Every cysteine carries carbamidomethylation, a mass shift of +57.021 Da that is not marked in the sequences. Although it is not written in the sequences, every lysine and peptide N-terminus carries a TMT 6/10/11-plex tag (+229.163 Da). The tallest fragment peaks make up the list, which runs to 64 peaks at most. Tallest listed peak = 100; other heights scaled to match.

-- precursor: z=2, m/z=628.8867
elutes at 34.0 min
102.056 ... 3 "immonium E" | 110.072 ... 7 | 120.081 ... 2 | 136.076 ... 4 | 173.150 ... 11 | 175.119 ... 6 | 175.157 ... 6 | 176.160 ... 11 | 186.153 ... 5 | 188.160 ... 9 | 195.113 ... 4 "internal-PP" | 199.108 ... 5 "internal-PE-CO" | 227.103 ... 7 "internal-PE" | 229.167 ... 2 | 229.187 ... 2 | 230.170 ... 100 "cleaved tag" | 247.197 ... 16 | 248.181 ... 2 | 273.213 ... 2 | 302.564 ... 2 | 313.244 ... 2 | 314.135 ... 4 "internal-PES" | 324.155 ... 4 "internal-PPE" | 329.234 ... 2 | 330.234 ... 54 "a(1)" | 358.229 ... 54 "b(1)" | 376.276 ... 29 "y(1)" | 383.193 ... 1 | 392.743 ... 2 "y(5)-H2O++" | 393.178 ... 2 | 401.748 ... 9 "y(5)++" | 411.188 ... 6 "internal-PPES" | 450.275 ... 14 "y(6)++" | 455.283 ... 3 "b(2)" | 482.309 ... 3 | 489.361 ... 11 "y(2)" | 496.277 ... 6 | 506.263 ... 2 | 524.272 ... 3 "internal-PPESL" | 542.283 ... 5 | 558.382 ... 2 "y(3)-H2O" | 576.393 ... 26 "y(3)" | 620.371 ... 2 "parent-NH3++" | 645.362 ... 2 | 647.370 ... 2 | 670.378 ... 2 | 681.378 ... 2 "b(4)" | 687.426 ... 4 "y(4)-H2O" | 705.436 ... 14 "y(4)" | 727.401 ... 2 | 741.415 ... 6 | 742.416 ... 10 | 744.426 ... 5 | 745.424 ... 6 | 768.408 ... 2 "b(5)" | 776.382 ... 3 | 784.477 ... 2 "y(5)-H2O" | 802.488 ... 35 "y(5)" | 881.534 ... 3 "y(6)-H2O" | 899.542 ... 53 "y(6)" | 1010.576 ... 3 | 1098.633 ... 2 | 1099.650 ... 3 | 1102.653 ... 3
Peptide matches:
1. QPPESLK | 99%
Chemical formula: C51[13C]8H99N11[15N]2O16; Calculated monoisotopic mass: 1255.7542 Da; Cleavages seen: 6 of 6; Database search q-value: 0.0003; Stretches of unproven order: none

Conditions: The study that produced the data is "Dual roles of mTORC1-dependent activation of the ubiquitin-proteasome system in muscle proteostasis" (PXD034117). The specimen is from Mus musculus. Recorded for this sample: material: skeletal muscle. Proteolysis: trypsin. The instrument in this experiment was Q Exactive HF.